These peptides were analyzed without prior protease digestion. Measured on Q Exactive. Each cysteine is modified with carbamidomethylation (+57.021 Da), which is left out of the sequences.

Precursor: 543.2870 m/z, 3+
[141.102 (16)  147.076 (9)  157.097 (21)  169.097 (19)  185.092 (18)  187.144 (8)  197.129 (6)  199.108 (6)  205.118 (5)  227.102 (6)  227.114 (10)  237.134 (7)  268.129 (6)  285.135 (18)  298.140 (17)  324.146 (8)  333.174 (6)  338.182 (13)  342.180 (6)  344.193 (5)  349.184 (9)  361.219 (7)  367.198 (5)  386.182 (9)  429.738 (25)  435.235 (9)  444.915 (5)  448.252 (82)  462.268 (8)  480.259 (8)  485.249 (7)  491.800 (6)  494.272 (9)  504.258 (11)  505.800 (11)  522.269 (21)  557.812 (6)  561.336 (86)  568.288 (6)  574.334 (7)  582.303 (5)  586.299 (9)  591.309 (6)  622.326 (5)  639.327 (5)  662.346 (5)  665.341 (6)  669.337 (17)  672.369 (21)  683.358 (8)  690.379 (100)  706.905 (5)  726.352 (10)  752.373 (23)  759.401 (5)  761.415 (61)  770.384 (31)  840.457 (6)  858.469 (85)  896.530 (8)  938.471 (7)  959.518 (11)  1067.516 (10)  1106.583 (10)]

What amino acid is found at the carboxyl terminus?
Valine, i.e. V.

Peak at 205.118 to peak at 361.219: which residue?
A residue mass of 156.101, that of arginine (R), matches the observed gap of 156.101.

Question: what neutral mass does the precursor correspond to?
By the relation M = (m/z − 1.00728) × 3, M is 1626.839 Da.

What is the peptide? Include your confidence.
SPTVHFTPAEISRSV
Conf.: 99%

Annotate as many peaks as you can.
[(141.102, "int PA-CO"), (157.097, "a2"), (169.097, "int PA"), (185.092, "b2"), (199.108, "int PT"), (205.118, "y2"), (237.134, "int VH"), (268.129, "b3-H2O"), (285.135, "int HF"), (298.140, "int PAE"), (338.182, "int TVH"), (344.193, "y3-NH3"), (361.219, "y3"), (367.198, "b4-H2O"), (386.182, "int HFT"), (429.738, "y8^2"), (435.235, "int PTVH"), (448.252, "y4"), (480.259, "y9^2"), (485.249, "int TVHF"), (494.272, "a5"), (504.258, "b5-H2O"), (522.269, "b5"), (561.336, "y5"), (582.303, "int PTVHF"), (622.326, "y11^2"), (669.337, "b6"), (672.369, "y6-H2O"), (690.379, "y6"), (752.373, "b7-H2O"), (761.415, "y7"), (770.384, "b7"), (840.457, "y8-H2O"), (858.469, "y8"), (938.471, "b9"), (959.518, "y9"), (1067.516, "b10"), (1106.583, "y10")]